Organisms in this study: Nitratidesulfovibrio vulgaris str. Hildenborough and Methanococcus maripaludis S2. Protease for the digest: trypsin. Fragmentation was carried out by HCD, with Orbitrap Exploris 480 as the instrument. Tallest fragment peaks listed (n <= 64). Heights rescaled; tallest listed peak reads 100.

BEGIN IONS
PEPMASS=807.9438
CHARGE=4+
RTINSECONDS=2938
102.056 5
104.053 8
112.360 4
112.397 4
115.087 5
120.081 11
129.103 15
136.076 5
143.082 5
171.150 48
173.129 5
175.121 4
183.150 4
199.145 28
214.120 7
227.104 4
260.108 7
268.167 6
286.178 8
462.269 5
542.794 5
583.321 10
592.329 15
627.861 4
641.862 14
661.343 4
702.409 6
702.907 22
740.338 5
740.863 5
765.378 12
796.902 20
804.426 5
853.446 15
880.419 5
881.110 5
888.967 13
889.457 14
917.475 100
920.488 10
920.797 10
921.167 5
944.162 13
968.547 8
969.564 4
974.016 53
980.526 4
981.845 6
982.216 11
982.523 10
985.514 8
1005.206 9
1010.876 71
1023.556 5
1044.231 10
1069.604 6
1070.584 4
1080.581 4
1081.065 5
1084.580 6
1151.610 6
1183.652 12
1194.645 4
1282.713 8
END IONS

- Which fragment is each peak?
  175.12 y1
462.27 y4
765.38 y7
796.90 y14++
853.45 y15++
888.97 y16++
917.48 y17++
974.02 y18++
1023.56 y19++
1080.58 y20++
920.49 y25+++
944.16 y26+++
1010.88 y28+++
199.15 b2
286.18 b3
968.55 b9
1069.60 b10
1183.65 b11
592.33 b11++
1282.71 b12
641.86 b12++
268.17 b3-H2O
583.32 b11-H2O++
171.15 a2
214.12 NV internal
102.06 immonium E

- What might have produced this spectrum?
  1. VVSIANRVETNVLGAIINRVTEDSSELSSR	99%

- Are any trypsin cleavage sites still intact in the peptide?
  Uncut after R7 and R19; total 2.

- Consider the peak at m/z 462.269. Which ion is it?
  m/z: 462.269 | Ion: y4 | Description: the last 4 residues (LSSR), charge 1+

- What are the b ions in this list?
  b2, b3, b9, b10, b11 and b12.